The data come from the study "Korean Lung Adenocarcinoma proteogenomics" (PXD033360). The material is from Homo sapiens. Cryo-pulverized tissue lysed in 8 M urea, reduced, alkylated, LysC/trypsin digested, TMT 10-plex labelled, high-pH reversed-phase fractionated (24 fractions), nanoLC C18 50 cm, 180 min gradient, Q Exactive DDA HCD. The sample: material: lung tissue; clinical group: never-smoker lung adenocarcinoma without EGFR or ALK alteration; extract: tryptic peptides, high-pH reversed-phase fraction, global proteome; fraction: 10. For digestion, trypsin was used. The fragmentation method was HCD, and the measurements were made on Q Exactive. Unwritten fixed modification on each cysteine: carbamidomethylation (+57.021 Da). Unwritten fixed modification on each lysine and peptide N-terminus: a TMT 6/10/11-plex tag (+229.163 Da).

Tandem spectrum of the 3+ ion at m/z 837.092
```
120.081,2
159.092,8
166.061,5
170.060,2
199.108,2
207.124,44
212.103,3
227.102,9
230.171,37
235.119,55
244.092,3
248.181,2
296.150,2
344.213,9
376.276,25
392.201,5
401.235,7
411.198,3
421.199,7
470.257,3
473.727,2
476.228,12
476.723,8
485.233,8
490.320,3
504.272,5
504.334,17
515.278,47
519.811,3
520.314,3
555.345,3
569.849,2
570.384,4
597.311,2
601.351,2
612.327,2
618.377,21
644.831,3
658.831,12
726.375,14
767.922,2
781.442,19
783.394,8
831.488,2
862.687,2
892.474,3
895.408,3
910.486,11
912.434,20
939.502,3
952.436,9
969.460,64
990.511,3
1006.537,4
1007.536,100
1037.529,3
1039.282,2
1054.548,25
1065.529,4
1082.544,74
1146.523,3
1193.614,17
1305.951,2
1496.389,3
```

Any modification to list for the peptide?
No.

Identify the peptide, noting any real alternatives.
{"NGNPNGEGLPHWPEYNQK": "99%"}

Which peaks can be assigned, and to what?
159.092 is imm(W), 199.108 is int(PE-CO), 207.124 is int(PH-CO), 212.103 is int(NP), 227.102 is int(PE), 230.171 is intact tag, 235.119 is int(PH), 244.092 is int(GEG), 344.213 is b1, 376.276 is y1, 401.235 is b2, 421.199 is int(PHW), 504.272 is y6++, 504.334 is y2, 515.278 is b3, 597.311 is y7++, 601.351 is y3-NH3, 612.327 is b4, 618.377 is y3, 658.831 is b11++, 726.375 is b5, 781.442 is y4, 783.394 is b6, 892.474 is y5-H2O, 895.408 is b7-NH3, 910.486 is y5, 912.434 is b7, 952.436 is b8-NH3, 969.460 is b8, 990.511 is y6-NH3, 1007.536 is y6, 1054.548 is a9, 1082.544 is b9, 1193.614 is y7

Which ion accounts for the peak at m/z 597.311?
Ion: y7++. m/z: 597.311. Corresponds to the last 7 residues (WPEYNQK), charge 2+.

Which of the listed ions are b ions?
b1, b2, b3, b4, b5, b6, b7, b8, b9 and b11.

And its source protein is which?
Liver carboxylesterase 1 (CES1, P23141), residues 506 to 523.

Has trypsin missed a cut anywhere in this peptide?
No.